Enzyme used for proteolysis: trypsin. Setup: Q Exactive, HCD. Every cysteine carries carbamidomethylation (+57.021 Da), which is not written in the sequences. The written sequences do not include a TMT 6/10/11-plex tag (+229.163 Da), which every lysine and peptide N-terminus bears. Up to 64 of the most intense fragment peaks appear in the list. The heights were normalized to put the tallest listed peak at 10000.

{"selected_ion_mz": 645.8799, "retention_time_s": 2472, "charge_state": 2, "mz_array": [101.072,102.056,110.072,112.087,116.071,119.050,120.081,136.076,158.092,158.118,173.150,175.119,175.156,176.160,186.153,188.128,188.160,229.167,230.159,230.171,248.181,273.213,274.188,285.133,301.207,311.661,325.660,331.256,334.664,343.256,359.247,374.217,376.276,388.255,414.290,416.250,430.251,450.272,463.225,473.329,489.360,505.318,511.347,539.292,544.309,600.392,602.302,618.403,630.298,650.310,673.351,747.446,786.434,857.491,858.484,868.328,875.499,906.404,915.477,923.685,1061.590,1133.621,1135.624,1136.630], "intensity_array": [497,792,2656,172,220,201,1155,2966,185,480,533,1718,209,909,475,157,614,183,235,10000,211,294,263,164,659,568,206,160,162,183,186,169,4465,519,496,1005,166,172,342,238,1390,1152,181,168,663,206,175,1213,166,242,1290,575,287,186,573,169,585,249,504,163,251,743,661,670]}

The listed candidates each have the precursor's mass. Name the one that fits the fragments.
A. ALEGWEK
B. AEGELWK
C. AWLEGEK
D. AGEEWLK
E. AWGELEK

The answer is E.

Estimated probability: 0.98
Peak labels: [(102.056, "Imm-E"), (230.171, "cleaved tag"), (273.213, "a1"), (301.207, "b1"), (359.247, "y1-NH3"), (376.276, "y1"), (505.318, "y2"), (544.309, "b3"), (600.392, "y3-H2O"), (618.403, "y3"), (673.351, "b4"), (747.446, "y4"), (786.434, "b5"), (915.477, "b6")]